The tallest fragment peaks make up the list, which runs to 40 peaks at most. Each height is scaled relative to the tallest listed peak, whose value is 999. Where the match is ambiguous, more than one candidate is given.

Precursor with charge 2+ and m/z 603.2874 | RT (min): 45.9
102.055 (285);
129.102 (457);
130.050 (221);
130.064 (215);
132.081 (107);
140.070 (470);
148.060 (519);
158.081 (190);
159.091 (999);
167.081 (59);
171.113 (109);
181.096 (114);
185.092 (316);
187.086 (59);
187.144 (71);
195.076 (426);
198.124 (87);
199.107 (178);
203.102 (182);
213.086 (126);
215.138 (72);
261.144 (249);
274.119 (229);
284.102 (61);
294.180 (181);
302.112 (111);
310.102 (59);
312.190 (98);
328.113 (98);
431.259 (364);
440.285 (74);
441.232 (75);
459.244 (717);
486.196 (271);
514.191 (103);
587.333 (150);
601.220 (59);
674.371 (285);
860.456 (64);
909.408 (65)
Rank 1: ETDWSKPTLE
Probability: 0.99
Mods: none
Elemental formula: C53H80N12O20
Calculated monoisotopic mass: 1204.5612 Da
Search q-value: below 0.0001
Order not shown by the fragments: E1-D3, P7-T8
Peaks accounted for: a1 at 102.055; y1-H2O at 130.050; y1 at 148.060; imm W at 159.091; int(PT-CO) at 171.113; int(PT-H2O) at 181.096; int(TL-CO) at 187.144; int(PT) at 199.107; a2 at 203.102; b2-H2O at 213.086; int(TL) at 215.138; y2 at 261.144; int(WS) at 274.119; int(PTL-H2O) at 294.180; int(DW) at 302.112; int(PTL) at 312.190; b3-H2O at 328.113; int(KPTL) at 440.285; y4-H2O at 441.232; y4 at 459.244; b4-H2O at 514.191; y5 at 587.333; b5-H2O at 601.220; y6 at 674.371; y7 at 860.456

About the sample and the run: The sample: material: cell pellet. The sample was digested using trypsin. Instrument of acquisition: Q Exactive.